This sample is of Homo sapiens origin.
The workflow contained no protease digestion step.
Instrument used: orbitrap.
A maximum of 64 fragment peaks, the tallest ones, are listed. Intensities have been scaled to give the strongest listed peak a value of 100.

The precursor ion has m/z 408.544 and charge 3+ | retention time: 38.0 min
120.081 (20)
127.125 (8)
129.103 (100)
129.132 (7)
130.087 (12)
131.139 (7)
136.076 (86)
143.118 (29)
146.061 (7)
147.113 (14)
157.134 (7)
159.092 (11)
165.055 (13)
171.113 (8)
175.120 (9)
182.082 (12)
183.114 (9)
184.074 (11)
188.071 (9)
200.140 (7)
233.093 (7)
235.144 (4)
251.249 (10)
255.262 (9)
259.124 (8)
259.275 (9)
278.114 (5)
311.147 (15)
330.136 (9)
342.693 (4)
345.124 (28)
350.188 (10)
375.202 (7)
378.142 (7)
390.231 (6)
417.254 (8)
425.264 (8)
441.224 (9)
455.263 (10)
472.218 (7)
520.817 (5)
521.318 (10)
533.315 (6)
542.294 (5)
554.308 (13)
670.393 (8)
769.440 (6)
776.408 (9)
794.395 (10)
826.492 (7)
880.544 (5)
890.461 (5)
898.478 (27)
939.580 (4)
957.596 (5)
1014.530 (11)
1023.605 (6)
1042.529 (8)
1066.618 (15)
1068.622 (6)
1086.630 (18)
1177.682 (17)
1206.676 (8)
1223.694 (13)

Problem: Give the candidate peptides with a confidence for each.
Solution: AVYNSWKNNK
ID confidence: confident

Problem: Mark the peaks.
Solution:
- y1-H2O, 129.103
- y1-NH3, 130.087
- Y immonium, 136.076
- a2, 143.118
- y1, 147.113
- W immonium, 159.092
- b2, 171.113
- y3, 375.202
- y6, 776.408

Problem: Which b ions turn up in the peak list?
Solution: b2.